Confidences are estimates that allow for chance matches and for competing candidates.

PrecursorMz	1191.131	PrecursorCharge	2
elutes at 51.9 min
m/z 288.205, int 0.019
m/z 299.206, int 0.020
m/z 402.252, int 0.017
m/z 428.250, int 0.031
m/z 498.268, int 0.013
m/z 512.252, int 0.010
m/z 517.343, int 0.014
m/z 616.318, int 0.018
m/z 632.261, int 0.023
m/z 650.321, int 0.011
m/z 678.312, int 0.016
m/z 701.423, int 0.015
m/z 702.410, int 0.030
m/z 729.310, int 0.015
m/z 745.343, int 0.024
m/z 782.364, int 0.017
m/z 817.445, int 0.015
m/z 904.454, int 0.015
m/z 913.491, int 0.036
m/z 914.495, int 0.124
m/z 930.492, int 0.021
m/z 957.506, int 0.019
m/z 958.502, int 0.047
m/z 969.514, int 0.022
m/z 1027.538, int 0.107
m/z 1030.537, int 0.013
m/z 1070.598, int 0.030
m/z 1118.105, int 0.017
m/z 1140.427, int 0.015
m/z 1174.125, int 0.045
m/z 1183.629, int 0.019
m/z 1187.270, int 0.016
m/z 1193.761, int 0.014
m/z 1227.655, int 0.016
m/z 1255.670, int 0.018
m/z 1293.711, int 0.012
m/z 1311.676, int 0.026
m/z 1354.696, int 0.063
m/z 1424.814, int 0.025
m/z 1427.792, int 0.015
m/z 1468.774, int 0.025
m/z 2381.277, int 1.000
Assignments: 288.205 y2 +IR, 402.252 y4 +GG, 701.423 y6 +WI, 913.491 y8 +PD, 1027.538 y9 +N, 1311.676 y12 +GNI, 428.250 b4, 616.318 b6 +ST, 957.506 b9 +NNI, 1070.598 b10 +I, 1468.774 b14, 817.445 y15-H2O(2+), 498.268 b5-NH3, 299.206 a3, 2381.277 parent
Interpretation: VINTSTNNIIGNINPDWIGGIR
Estimated probability: 90%
PTMs: none
Theoretical neutral mass: 2380.2499 Da
Explained intensity: 67%
Bonds covered: 9 of 21
Species: Flavobacterium johnsoniae

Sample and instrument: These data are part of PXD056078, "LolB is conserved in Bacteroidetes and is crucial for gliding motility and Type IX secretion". The sample material stems from Flavobacterium johnsoniae. Digestion: trypsin. Recorded on timsTOF Pro.